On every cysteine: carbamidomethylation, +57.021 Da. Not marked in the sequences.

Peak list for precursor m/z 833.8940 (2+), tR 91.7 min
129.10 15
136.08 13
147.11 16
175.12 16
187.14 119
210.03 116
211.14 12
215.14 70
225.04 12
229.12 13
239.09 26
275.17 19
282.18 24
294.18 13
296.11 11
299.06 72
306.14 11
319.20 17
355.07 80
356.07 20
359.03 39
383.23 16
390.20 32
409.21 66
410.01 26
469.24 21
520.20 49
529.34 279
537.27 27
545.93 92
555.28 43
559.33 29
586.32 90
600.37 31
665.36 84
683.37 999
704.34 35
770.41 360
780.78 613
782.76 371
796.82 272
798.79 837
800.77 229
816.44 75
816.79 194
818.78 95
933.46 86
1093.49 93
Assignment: TIIDMCYSPPVDGAK 99%
Theoretical neutral mass: 1665.7742 Da
Error: -0.5 ppm
Bond coverage: 9 of 14
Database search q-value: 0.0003
Precursor neutral mass: 1665.773 Da
Residues whose order the peaks leave open: T1-I2, I3-M5, P10-V11, G13-A14
Peak assignments: y7 at 683.37 | y8 at 770.41 | a2 at 187.14 | y10 at 1093.49 | y6 at 586.32 | y9 at 933.46 | y7-18 at 665.36 | b2 at 215.14 | internal PPVD at 409.21 | y4 at 390.20 | internal PPVDGA at 537.27 | y3 at 275.17 | y1 at 147.11 | y1-18 at 129.10 | imm(Y) at 136.08 | internal PPV at 294.18

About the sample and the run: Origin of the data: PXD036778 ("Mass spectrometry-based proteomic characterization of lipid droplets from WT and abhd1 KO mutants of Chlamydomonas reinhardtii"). This one is from Chlamydomonas reinhardtii. Conditions of this sample: material: isolated lipid droplets; treatment: nitrogen starvation; genotype: abhd1-2 knockout. Digestion of the proteins employed trypsin. Acquisition instrument: Q Exactive HF.